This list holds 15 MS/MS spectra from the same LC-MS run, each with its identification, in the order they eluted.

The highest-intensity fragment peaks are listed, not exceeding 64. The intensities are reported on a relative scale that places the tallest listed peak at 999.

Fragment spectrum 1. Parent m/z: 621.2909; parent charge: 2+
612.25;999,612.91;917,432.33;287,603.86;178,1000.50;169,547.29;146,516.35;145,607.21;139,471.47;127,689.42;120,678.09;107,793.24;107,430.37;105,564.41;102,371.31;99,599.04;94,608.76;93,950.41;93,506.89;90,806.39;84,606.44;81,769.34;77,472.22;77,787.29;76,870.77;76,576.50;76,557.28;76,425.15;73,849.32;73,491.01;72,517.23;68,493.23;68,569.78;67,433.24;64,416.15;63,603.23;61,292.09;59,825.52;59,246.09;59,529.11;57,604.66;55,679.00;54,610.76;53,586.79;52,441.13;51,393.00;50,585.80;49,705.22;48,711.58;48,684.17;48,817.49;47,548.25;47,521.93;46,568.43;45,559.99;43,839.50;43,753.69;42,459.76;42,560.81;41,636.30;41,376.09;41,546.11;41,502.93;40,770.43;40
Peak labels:
612.25 → parent-H2O++
432.33 → y4
547.29 → y5
607.21 → b5-NH3
689.42 → y7
793.24 → b7-NH3
950.41 → y9
606.44 → b5-H2O
849.32 → y8
433.24 → y4 isotope
292.09 → b2
246.09 → y2
548.25 → y5 isotope
376.09 → b3-NH3
Proposed peptides:
  QYTC(+57.02)AADSVAR: 99%
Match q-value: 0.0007; Order not fixed by the main ion series: Q1-Y2, S8-V9, A10-R11

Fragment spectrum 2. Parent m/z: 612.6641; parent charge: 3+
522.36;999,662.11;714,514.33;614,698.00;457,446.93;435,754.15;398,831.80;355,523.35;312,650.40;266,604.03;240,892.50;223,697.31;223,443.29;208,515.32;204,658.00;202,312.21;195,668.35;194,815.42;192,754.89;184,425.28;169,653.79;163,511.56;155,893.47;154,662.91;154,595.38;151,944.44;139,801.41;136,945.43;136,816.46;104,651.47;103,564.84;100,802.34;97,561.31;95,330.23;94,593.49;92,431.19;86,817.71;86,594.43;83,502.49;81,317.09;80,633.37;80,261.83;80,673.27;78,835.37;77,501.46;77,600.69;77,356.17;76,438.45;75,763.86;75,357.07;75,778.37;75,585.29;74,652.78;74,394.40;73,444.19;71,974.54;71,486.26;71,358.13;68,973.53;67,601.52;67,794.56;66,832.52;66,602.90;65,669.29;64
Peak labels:
522.36 → y4
662.11 → y12++
514.33 → b6
446.93 → y8++
754.15 → y14++
831.80 → b17++
523.35 → y4 isotope
650.40 → y5
892.50 → y8
697.31 → y13++ or b15-H2O++
443.29 → b5
515.32 → b6 isotope
658.00 → b14++
312.21 → y2
668.35 → b8
815.42 → b9
425.28 → y3
511.56 → y9++
893.47 → y8 isotope
944.44 → b10
816.46 → b9 isotope
651.47 → y5 isotope
564.84 → y16+++
330.23 → b4
633.37 → y5-NH3
261.83 → y4++
835.37 → y7
501.46 → b11++
778.37 → y6
444.19 → b5 isotope
669.29 → b8 isotope
Proposed peptides:
  SGGKIAPGFEGGQQPLHR: 99%
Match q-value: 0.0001; Order not fixed by the main ion series: S1-G2, G3-K4, P7-G8

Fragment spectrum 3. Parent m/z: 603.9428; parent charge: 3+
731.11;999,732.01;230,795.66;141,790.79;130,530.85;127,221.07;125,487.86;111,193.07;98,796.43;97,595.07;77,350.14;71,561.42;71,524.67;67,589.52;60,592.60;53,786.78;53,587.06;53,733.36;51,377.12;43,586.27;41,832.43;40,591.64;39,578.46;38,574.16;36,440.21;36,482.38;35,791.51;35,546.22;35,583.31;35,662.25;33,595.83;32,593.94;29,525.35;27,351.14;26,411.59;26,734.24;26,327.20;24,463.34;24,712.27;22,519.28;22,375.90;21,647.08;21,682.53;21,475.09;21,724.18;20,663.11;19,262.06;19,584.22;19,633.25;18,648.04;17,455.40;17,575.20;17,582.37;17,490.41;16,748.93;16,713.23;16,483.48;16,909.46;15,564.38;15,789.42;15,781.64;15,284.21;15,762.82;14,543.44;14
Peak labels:
731.11 → y13++
795.66 → y14++
530.85 → b10++ or y14+++
221.07 → b2
193.07 → a2
350.14 → b3
589.52 → y10++
682.53 → y12++
Proposed peptides:
  GYEPADARLSDEDESR: 90%
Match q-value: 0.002; Order not fixed by the main ion series: G1-Y2, A5-D6, A7-R16

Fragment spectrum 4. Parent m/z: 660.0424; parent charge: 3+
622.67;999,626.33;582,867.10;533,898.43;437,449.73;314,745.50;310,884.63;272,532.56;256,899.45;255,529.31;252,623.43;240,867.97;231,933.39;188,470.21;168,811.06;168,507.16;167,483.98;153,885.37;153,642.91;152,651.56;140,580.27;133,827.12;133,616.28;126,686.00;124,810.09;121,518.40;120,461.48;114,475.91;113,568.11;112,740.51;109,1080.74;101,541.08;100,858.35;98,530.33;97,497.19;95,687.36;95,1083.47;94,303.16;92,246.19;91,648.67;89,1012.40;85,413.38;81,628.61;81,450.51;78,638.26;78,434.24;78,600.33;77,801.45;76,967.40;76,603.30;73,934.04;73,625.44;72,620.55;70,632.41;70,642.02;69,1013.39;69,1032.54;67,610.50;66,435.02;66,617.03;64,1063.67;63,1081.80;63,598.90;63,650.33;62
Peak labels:
867.10 → y16-H2O++
898.43 → y8
449.73 → y8++
899.45 → y8 isotope
529.31 → y4
470.21 → b4
507.16 → y9++
483.98 → b9++
580.27 → b5-H2O or b11-H2O++
1080.74 → b10
541.08 → b10++
530.33 → y4 isotope
687.36 → y6
1083.47 → y10
303.16 → y2
1012.40 → y9
600.33 → y5
801.45 → y7
1013.39 → y9 isotope
1063.67 → b10-NH3
1081.80 → b10 isotope
598.90 → y11++
Proposed peptides:
  RAELKAIIANPNSAPEQR: 99%
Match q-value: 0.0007; Order not fixed by the main ion series: R1-L4, K5-I7, P15-E16, Q17-R18

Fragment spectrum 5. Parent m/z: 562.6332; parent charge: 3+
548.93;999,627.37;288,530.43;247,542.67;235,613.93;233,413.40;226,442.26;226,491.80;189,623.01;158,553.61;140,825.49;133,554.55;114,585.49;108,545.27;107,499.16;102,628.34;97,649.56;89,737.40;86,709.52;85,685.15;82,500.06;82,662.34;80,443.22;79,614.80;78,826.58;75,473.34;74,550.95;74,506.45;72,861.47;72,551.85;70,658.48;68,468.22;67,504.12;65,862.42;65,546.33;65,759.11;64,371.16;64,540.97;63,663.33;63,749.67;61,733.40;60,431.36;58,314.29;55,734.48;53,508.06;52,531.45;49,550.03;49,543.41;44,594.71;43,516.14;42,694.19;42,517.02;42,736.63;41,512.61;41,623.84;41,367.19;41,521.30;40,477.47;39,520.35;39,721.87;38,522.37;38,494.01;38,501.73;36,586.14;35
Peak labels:
627.37 → y5
530.43 → b11++ or y4
613.93 → y11-H2O++
442.26 → b5
623.01 → y11++
825.49 → y7
585.49 → y10-H2O++
499.16 → b6
649.56 → y12-H2O++
662.34 → b7
443.22 → b5 isotope
826.58 → y7 isotope
861.47 → b9
658.48 → y12++
371.16 → b4
733.40 → b8
Proposed peptides:
  AVEAAGYAQPTPVQQR: 99%
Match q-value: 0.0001; Order not fixed by the main ion series: A1-A4, P10-T11, P12-R16

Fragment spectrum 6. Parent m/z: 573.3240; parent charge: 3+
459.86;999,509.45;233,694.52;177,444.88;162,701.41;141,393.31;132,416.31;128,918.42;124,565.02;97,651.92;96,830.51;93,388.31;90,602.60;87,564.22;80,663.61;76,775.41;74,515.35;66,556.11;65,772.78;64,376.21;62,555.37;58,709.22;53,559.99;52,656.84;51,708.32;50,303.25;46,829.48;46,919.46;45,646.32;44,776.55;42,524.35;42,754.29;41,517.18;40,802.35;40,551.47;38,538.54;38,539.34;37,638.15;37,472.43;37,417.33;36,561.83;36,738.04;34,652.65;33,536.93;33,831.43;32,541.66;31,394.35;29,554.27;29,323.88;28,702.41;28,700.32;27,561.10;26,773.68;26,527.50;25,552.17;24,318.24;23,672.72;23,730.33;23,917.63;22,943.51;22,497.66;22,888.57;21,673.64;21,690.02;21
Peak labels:
509.45 → b9++
444.88 → b8++
701.41 → y6
393.31 → b3
416.31 → y3
565.02 → b10-H2O++
651.92 → b12++
830.51 → y7
388.31 → b7++
602.60 → b11++
775.41 → b7
515.35 → y4
376.21 → b3-NH3
555.37 → y5-NH3
303.25 → y2
646.32 → b6
776.55 → b7 isotope
417.33 → y3 isotope
831.43 → y7 isotope
394.35 → b3 isotope
702.41 → y6 isotope
943.51 → y8
888.57 → b8
Proposed peptides:
  RHVPGVELEEGVLQR: 99%
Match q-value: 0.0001; Order not fixed by the main ion series: R1-V3, P4-V6, E10-G11, Q14-R15

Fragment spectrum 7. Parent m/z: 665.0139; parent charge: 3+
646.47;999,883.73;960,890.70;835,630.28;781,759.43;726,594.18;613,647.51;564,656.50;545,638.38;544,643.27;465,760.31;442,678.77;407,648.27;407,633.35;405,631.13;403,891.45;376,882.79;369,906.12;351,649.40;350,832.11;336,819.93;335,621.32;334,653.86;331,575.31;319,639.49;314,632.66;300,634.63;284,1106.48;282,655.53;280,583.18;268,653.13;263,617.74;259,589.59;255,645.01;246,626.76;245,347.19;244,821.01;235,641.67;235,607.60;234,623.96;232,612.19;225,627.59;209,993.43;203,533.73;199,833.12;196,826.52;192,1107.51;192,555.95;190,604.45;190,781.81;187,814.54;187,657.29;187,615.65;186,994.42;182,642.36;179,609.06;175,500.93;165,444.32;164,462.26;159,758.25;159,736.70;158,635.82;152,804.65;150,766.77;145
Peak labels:
646.47 → y6
890.70 → y16++
630.28 → y11++
759.43 → y7
594.18 → y16+++
638.38 → b6
760.31 → y7 isotope
678.77 → y12++
575.31 → y5
1106.48 → b10
617.74 → b11++
347.19 → y3
993.43 → b9
1107.51 → b10 isotope
555.95 → y15+++
609.06 → b11-H2O++
500.93 → y9++
462.26 → y4
804.65 → y14++
766.77 → b14++
Proposed peptides:
  NVDGHDPEEIKIAIDTAR: 99%
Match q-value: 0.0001; Order not fixed by the main ion series: N1-V2, H5-D6, T16-R18

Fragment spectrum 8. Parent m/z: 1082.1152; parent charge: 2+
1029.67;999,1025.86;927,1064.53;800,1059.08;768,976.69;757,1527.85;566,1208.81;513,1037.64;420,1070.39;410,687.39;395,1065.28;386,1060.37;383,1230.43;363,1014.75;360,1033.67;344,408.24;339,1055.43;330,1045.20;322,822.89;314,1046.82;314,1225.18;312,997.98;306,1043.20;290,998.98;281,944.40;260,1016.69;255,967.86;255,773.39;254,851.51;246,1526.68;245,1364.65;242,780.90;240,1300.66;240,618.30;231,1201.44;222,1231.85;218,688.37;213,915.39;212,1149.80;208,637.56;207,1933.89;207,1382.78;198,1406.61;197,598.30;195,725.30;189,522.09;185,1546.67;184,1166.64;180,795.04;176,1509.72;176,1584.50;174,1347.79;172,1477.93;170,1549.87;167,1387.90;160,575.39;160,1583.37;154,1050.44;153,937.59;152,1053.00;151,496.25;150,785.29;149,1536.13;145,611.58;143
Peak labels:
687.39 → y6
1014.75 → y9
1526.68 → y14
688.37 → y6 isotope
915.39 → y8
1149.80 → b11
637.56 → b6
1509.72 → y14-NH3
1347.79 → b13
1549.87 → a15
575.39 → b11++
Proposed peptides:
  VIPGNRPSNTLVVETLNPSR: 90%
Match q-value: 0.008; Order not fixed by the main ion series: V1-R6, P7-L11, T15-R20

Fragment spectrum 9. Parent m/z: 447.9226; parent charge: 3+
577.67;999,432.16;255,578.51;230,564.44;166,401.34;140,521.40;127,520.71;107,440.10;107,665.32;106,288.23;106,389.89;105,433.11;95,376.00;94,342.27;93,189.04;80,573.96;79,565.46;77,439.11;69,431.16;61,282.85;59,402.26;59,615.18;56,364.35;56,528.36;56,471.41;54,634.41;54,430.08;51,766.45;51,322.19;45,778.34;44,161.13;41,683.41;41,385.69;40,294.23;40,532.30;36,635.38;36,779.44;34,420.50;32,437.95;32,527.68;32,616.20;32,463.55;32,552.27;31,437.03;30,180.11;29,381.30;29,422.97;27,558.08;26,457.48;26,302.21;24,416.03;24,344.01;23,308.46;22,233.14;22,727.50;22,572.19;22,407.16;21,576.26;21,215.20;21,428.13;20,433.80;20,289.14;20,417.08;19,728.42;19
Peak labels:
577.67 → y9++
564.44 → y4
401.34 → y3
520.71 → y8++
288.23 → y2
389.89 → b7++
189.04 → b2
565.46 → y4 isotope
778.34 → b7
161.13 → a2
302.21 → b3
727.50 → y5
Proposed peptides:
  GMINKAYYLLR: 99%
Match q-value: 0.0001; Order not fixed by the main ion series: G1-M2, N4-A6, L10-R11

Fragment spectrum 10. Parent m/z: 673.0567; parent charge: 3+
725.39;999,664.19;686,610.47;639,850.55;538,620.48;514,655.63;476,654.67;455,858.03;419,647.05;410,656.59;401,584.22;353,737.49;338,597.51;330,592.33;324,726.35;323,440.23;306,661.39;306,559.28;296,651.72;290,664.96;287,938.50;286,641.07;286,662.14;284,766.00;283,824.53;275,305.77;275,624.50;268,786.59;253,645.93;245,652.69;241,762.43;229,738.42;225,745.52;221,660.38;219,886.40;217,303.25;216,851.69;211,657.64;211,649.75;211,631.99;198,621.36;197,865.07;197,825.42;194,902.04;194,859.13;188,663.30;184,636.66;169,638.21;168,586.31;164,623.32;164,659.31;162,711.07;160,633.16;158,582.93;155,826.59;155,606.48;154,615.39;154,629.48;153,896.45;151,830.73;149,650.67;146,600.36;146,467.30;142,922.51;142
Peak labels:
725.39 → y6
610.47 → y5
850.55 → b8
858.03 → b16++
647.05 → b12++
584.22 → y10++
737.49 → b7
597.51 → b11++
592.33 → y5-H2O
726.35 → y6 isotope
440.23 → y3
938.50 → y8
641.07 → y11++
824.53 → y7
624.50 → b6
303.25 → y2
851.69 → b8 isotope
Proposed peptides:
  RLPGVTLITQNVDGLHQR: 99%
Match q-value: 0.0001; Order not fixed by the main ion series: R1-T6, T9-Q10, G14-L15, Q17-R18

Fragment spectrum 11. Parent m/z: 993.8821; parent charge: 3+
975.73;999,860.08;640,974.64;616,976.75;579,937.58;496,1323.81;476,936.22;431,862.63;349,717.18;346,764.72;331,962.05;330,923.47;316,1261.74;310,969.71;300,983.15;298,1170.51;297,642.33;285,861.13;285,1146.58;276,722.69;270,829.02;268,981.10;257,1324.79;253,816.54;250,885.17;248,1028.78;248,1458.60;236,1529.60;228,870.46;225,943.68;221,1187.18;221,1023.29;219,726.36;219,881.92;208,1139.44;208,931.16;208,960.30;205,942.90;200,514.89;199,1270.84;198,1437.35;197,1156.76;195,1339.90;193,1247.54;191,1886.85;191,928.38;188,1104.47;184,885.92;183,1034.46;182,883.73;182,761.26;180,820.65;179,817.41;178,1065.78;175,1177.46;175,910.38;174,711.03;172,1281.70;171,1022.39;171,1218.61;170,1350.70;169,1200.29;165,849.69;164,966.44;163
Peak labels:
860.08 → y17++
974.64 → y10
1323.81 → y13
717.18 → y7
764.72 → b15++
1261.74 → b12
1146.58 → b11
829.02 → b16++
1324.79 → y13 isotope
816.54 → y8
726.36 → y14++
910.38 → b17++
1022.39 → y20++
Proposed peptides:
  IAQERAPGLPIDGPLQYDAASVASVGKQK: 90%
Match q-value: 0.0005; Order not fixed by the main ion series: I1-L9, P10-I11, G13-L15, D18-A19, A20-S21, A23-K29

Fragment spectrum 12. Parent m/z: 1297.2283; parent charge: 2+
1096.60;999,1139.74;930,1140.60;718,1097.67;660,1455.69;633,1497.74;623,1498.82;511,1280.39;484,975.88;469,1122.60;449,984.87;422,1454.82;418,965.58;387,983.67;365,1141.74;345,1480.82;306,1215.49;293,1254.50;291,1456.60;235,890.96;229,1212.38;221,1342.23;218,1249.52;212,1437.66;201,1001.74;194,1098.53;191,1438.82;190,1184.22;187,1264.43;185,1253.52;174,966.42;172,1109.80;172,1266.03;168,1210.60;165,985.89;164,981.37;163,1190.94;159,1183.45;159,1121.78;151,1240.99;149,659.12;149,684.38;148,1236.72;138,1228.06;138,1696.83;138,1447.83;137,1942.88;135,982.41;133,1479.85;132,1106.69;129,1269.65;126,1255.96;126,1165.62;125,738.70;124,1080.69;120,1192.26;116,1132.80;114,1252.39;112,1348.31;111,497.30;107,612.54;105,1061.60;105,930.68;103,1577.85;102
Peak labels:
1096.60 → b11
1139.74 → y10
1140.60 → y10 isotope
1097.67 → b11 isotope
1497.74 → y13
1498.82 → y13 isotope
984.87 → y18++
1454.82 → b14
983.67 → b19++
1254.50 → y11
1437.66 → b14-NH3
1438.82 → b14-NH3 isotope
1210.60 → b12
981.37 → b10
1121.78 → y10-H2O
1236.72 → y11-H2O
1696.83 → b16
1479.85 → y13-H2O
497.30 → b5
Proposed peptides:
  ALQAIEGLKGDNEDQNVGIALLRR: 90%
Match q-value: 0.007; Order not fixed by the main ion series: A1-I5, G7-G10, Q15-N16, V17-I19, A20-R24

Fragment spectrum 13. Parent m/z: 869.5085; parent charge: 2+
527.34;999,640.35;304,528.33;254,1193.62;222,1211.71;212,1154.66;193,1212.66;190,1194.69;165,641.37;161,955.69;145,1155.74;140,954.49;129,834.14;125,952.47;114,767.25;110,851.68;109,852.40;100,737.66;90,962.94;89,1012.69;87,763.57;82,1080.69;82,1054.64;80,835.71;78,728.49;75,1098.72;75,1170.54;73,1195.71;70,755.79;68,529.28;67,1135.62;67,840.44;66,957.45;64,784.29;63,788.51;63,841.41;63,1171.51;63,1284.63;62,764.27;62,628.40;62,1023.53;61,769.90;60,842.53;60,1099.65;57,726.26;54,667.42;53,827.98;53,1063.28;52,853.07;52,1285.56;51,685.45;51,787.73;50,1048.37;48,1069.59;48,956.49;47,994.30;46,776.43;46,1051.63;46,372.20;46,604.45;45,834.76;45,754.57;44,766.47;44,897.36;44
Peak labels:
527.34 → y5
640.35 → y6
528.33 → y5 isotope
1193.62 → b13-H2O
1211.71 → b13
1154.66 → y11
1212.66 → b13 isotope
641.37 → y6 isotope
1155.74 → y11 isotope
954.49 → y9
763.57 → y16++
1080.69 → b12-H2O
1098.72 → b12
840.44 → y8
1099.65 → b12 isotope
667.42 → b8-H2O
685.45 → b8
766.47 → b9-H2O
Proposed peptides:
  VLAGSGVTVNSILPGPTR: 90%
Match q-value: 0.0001; Order not fixed by the main ion series: V1-L2, A3-V7, S11-I12, P14-R18

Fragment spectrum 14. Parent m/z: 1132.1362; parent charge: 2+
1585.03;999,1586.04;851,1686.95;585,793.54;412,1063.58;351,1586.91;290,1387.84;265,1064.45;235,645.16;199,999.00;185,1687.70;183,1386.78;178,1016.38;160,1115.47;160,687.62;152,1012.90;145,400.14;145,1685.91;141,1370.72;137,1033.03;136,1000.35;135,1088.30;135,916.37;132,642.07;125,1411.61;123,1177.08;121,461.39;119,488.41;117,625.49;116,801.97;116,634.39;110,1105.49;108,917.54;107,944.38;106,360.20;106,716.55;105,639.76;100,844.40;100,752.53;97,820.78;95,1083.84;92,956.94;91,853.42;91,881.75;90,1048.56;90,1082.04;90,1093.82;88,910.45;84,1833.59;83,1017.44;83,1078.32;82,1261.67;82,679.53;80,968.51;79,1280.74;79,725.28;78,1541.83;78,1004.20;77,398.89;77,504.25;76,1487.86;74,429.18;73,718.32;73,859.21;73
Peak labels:
1585.03 → y15
1586.04 → y15 isotope
1686.95 → b16-H2O
1063.58 → y10
1064.45 → y10 isotope
1687.70 → b16-NH3
1386.78 → y13
687.62 → y7
1685.91 → y16
916.37 → y9
488.41 → y4
679.53 → b6
1487.86 → y14
859.21 → b8-H2O
Proposed peptides:
  TVETFTPTPLLFTQGAANKVK: 99%
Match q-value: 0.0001; Order not fixed by the main ion series: T1-F5, P9-L11, T13-Q14, G15-A17, N18-K21

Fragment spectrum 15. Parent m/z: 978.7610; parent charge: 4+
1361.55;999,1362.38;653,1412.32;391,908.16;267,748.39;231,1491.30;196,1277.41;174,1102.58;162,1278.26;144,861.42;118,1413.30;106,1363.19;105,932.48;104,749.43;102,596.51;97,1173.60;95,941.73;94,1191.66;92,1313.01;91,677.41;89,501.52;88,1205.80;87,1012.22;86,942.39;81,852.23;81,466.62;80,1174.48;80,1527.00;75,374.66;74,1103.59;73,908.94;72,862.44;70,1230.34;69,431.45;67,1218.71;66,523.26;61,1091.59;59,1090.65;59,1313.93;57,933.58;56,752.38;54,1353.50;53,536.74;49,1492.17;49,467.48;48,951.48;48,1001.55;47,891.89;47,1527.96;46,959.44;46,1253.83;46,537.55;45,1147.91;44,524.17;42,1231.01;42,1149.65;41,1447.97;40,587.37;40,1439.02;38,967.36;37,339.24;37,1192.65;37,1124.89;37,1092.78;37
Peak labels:
1361.55 → y24++
908.16 → y24+++ or b28-H2O+++
748.39 → b9
1277.41 → y22++
1102.58 → y9
861.42 → b10
932.48 → b11
749.43 → b9 isotope
596.51 → b14++
1173.60 → y10
941.73 → y25+++
1191.66 → b14
1313.01 → y23++
677.41 → b8
501.52 → b12-H2O++
852.23 → y22+++
1174.48 → y10 isotope
1103.59 → y9 isotope
862.44 → b10 isotope
431.45 → b10++
523.26 → b6
1090.65 → b13
933.58 → b11 isotope
752.38 → y13++
1001.55 → b12-H2O
339.24 → b8++
1192.65 → b14 isotope
Proposed peptides:
  HSGLAGPGAIASATPAPVHEFVLLDSDKAPQNWSIDSR: 90%
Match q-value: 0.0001; Order not fixed by the main ion series: H1-G6, P7-G8, S12-A13, P17-D25, S26-K28, P30-R38

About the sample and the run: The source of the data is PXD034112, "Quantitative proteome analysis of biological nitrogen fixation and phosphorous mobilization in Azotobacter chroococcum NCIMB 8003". Cells washed in phosphate buffer, sonicated, proteins precipitated with 2D Clean-Up kit, resuspended in urea buffer; label-free LC-MS/MS on Orbitrap Fusion. Sample conditions: organism: Azotobacter chroococcum; strain: NCIMB 8003; material: cells. Peptides were produced with trypsin as the protease. Measured on Orbitrap Fusion (CID). Expect fragment mass errors of up to 0.5 m/z.